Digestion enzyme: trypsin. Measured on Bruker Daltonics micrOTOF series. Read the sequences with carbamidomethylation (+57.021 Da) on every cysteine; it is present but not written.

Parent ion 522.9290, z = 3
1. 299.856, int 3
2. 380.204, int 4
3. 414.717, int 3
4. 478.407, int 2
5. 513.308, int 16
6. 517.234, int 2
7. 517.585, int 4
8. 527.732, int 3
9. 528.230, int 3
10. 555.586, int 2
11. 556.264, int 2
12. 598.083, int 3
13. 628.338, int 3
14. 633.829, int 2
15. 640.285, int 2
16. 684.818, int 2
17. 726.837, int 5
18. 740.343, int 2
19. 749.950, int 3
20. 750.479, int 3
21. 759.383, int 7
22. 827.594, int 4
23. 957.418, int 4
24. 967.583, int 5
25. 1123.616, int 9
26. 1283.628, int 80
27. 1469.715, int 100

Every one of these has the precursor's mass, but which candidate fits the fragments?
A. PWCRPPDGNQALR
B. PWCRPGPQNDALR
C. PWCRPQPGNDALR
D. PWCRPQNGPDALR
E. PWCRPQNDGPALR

E = PWCRPQNDGPALR. Match counts for b and y ions: 4 for A, 4 for B, 4 for C, 5 for D and 7 for E.

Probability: 0.98
Fragment matches: 513.308 [y5], 527.732 [b8²⁺], 528.230 [b8²⁺ M+1], 628.338 [y6], 640.285 [b11²⁺], 726.837 [y12-NH3²⁺], 1123.616 [y10], 1283.628 [y11], 1469.715 [y12]